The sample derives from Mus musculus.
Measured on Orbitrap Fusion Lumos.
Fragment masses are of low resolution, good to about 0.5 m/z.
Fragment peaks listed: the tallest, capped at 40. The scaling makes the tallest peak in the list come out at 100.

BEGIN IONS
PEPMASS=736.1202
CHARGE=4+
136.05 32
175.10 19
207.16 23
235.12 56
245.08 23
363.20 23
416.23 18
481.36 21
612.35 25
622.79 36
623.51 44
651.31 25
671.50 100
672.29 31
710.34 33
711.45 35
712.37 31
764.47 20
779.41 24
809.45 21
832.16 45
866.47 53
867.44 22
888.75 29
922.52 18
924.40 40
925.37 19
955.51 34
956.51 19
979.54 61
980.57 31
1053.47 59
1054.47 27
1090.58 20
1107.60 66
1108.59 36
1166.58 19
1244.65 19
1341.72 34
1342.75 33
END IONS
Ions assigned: 671.50 is y12++; 1107.60 is y10+; 979.54 is y9+; 1053.47 is b9+; 866.47 is y8+; 832.16 is y15++; 924.40 is b8+; 1108.59 is y10+ isotope; 622.79 is y11++ or b17-H3PO4+++; 955.51 is b9-H3PO4+; 1341.72 is y12+; 710.34 is b6+; 1342.75 is y12+ isotope; 136.05 is imm Y; 980.57 is y9+ isotope; 888.75 is y16++; 1054.47 is b9+ isotope; 612.35 is b6-H3PO4+; 779.41 is y7+; 867.44 is y8+ isotope; 481.36 is b5-H3PO4+; 809.45 is b7+; 1090.58 is y10-NH3+; 956.51 is b9-H3PO4+ isotope; 925.37 is b8+ isotope; 1244.65 is y11+; 1166.58 is b10+; 175.10 is y1+; 416.23 is y4+
Top candidate: KAS[Phospho]VIMVDELLSAYPHQLSFSEAGLR, 0.99
Modifications: phosphorylation on S3; Theoretical neutral mass: 2940.4456 Da; Error: +2.1 ppm; Bonds covered: 14 of 25; Source protein: Sodium/potassium/calcium exchanger 3 (Slc24a3, Q99PD7); Protein positions: 305-330; Protein's organism: Mus musculus; Measured neutral mass: 2940.452 Da; Order not shown by the fragments: K1-M6, S12-Y14, F20-E22, A23-L25